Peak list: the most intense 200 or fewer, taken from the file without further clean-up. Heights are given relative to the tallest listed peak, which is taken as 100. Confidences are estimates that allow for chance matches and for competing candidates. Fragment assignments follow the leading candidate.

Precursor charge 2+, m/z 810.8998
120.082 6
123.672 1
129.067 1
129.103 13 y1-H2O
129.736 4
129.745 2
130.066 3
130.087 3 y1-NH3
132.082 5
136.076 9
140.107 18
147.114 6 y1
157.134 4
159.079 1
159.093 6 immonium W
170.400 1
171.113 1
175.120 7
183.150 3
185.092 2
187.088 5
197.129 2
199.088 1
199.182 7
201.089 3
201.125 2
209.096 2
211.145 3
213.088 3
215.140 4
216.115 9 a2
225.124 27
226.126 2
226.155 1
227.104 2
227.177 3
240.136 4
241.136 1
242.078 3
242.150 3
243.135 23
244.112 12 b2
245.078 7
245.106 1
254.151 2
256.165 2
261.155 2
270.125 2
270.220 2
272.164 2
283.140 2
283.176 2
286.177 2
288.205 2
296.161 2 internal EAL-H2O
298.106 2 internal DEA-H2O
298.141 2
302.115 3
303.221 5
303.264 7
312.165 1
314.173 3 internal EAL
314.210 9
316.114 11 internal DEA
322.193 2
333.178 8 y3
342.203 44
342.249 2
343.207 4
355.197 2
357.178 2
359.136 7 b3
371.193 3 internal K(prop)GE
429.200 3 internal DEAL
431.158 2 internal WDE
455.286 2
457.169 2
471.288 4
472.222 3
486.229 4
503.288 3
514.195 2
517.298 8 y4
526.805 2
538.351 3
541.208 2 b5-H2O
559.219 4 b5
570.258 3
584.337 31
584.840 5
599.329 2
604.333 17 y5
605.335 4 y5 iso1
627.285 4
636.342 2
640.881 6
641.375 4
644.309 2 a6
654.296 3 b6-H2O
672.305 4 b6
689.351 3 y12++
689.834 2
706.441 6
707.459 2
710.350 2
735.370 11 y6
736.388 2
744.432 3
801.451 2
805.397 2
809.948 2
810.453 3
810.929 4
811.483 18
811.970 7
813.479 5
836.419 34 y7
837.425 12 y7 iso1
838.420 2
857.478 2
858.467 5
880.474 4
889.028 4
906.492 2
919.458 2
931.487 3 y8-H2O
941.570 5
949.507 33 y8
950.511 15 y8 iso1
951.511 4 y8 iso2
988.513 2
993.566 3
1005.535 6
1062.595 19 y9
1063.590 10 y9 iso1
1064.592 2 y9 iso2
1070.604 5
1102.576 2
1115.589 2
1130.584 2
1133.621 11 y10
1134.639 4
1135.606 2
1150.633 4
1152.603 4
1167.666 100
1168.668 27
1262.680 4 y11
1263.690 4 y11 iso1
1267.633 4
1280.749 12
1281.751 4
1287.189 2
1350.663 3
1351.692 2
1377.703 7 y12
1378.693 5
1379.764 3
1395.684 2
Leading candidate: GWDEALLTMSK(prop)GEK
Probability correct: 90%
Lower-ranked matches: none in contention
Modifications: propionylation on K11; Molecular formula: C71H113N17O24S; Precursor error: -0.9 ppm; Intensity explained: 32%; Neutral mass: 1619.785 Da; Order not shown by the fragments: G1-W2, G12-E13

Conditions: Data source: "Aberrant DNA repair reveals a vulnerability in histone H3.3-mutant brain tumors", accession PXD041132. The analysed material came from Homo sapiens. Recorded for this sample: strain: U2OS; material: cells (histone gel bands from total extract). Proteins were cut into peptides with trypsin. These are HCD spectra acquired on Q Exactive HF.